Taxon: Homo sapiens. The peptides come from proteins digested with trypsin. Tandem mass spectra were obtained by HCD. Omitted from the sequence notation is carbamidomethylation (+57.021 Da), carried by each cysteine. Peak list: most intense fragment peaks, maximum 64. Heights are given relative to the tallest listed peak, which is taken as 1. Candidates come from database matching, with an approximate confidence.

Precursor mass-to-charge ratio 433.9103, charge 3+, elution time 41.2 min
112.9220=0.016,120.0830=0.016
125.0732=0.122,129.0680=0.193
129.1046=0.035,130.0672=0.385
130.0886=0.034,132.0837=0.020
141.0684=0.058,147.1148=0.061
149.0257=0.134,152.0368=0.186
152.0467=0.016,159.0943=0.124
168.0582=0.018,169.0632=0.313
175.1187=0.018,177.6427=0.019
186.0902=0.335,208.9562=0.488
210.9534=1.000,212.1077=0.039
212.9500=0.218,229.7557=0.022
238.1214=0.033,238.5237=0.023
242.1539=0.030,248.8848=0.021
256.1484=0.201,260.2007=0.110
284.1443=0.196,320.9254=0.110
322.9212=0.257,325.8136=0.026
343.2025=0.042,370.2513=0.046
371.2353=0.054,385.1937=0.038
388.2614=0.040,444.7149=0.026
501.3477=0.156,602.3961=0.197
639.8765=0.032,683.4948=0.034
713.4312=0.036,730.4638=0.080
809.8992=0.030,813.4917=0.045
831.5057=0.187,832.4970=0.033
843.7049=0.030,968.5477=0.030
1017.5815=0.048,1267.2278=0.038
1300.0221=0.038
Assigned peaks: 129.10 -> y1-H2O | 130.09 -> y1-NH3 | 147.11 -> y1 | 159.09 -> imm W | 169.06 -> b2-NH3 | 186.09 -> b2 | 260.20 -> y2 | 343.20 -> int. QTL | 370.25 -> y3-H2O | 371.24 -> y3-NH3 | 385.19 -> int. PWT | 388.26 -> y3 | 501.35 -> y4 | 602.40 -> y5 | 713.43 -> y6-NH3 | 730.46 -> y6 | 813.49 -> y7-H2O | 831.51 -> y7 | 1017.58 -> y8
Interpretation: GQPWTQTLQLK [99%]
Monoisotopic mass: 1298.6983 Da | Precursor mass error: +8.3 ppm | Share of listed intensity explained: 32% | Bonds covered: 9 of 10 | Protein match: SLAM family member 8 (SLAMF8, Q9P0V8) | Location: 110-120